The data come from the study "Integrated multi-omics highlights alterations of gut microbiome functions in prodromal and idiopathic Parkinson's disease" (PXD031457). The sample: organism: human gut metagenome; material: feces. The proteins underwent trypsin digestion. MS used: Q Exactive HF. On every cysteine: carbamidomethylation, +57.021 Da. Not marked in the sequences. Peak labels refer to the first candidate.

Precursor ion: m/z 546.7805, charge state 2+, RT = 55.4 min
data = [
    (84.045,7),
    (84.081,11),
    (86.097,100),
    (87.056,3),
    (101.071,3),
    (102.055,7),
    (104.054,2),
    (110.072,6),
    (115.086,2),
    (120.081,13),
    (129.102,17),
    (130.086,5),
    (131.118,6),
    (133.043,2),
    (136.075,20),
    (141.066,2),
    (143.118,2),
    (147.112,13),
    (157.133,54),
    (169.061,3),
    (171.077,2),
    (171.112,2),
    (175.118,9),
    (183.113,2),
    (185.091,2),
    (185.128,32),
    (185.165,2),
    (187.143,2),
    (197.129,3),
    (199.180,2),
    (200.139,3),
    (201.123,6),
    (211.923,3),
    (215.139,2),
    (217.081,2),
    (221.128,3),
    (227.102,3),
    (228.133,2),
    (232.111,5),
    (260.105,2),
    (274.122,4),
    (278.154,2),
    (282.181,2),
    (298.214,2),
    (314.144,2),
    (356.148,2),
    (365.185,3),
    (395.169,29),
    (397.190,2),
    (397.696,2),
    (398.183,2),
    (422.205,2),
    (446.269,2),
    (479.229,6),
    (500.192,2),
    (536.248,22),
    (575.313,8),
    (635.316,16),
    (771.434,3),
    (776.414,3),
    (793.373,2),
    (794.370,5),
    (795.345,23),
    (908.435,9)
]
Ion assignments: Imm-K-17 84.08; Imm-L/I 86.10; Imm-M 104.05; y(1)-18 129.10; y(1)-17 130.09; Imm-C(cam) 133.04; y(1) 147.11; a(2) 157.13; b(2) 185.13; CV-28 internal 232.11; CV internal 260.11; IC internal 274.12; y(2) 278.15; b(3) 298.21; y(3) 365.19; y(8)^2+ 398.18; y(4) 422.21; y(5) 479.23; y(6) 536.25; y(7) 635.32; y(8) 795.35; y(9) 908.44
Leading candidate: AIICVGGGSMK
P(correct): 99%
Modified residues: only the fixed ones
Formula: C45H81N13O14S2
Calculated mass: 1091.5467 Da
Intensity explained: 65%
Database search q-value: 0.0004
Neutral mass: 1091.546 Da
Stretches of unproven order: A1-I2